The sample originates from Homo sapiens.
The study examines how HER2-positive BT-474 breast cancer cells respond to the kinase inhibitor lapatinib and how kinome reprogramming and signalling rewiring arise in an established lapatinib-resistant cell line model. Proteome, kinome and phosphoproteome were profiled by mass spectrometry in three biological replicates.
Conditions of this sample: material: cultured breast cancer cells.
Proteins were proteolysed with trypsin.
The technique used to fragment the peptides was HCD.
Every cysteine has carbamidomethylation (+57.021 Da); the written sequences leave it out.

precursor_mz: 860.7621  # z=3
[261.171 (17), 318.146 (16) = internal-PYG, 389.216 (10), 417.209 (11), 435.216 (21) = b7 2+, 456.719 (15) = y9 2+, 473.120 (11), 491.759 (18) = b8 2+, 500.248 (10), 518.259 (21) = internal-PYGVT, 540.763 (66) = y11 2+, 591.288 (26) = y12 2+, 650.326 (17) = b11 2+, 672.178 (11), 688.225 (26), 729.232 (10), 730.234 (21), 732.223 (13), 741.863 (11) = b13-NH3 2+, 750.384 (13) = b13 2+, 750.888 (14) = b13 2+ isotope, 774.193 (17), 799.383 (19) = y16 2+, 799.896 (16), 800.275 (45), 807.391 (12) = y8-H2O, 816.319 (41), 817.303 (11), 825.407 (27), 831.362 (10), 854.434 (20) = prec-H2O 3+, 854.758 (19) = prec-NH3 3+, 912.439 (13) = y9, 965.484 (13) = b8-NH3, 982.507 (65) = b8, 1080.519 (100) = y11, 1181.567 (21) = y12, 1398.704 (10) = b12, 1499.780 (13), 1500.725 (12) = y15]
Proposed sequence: QVRDQQNLPYGVTPASPSGHSQGR via the M+1 peak (very likely, 90%)
Mods: none | Molecular formula: C108H171N37O37 | Calculated monoisotopic mass: 2578.2637 Da | Matched intensity: 63% | Precursor neutral mass: 2579.264 Da (M+1 peak)